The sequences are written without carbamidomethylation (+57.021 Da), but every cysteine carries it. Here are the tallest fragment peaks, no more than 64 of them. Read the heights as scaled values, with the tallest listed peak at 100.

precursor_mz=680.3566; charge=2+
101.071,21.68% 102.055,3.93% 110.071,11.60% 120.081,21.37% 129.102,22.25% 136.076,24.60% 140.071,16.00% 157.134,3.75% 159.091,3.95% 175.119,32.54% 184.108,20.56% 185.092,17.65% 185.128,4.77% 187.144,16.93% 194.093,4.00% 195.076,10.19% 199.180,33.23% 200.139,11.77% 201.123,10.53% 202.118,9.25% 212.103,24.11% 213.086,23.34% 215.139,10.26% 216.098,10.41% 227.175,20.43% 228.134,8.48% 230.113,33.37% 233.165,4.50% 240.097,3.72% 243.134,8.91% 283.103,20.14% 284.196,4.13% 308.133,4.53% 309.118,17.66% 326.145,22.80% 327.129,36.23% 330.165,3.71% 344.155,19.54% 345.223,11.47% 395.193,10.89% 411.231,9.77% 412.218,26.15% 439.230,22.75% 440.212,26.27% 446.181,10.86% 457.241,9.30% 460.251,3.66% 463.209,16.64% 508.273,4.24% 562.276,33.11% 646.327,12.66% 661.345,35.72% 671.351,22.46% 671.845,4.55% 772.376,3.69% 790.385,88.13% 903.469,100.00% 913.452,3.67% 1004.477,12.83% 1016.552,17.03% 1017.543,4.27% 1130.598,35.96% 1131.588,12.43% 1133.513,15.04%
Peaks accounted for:
101.071  a1
102.055  imm(E)
175.119  y1
199.180  internal II-CO
200.139  internal NI-CO
202.118  a2
212.103  b2-H2O
213.086  b2-NH3
215.139  internal IE-CO
216.098  internal TN
227.175  internal II
228.134  internal NI
230.113  b2
243.134  internal IE
326.145  b3-H2O
327.129  b3-NH3
344.155  b3
439.230  b4-H2O
440.212  b4-NH3
446.181  y3-NH3
457.241  b4
463.209  y3
562.276  y4
661.345  y5
671.351  precursor-H2O(2+)
671.845  precursor-NH3(2+)
772.376  y6-H2O
790.385  y6
903.469  y7
1016.552  y8
1130.598  y9
Proposed sequence: QTNIIEVVCQR, 50% or QTNLIEVVCQR, 50%
Precursor neutral mass: 1358.699 Da

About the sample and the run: The sample was sourced from Phaeocystis antarctica. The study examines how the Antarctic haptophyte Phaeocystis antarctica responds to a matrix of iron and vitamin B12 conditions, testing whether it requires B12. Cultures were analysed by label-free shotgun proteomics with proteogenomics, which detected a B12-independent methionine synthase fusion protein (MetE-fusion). Proteins were proteolysed with trypsin. The spectra were recorded on Q Exactive.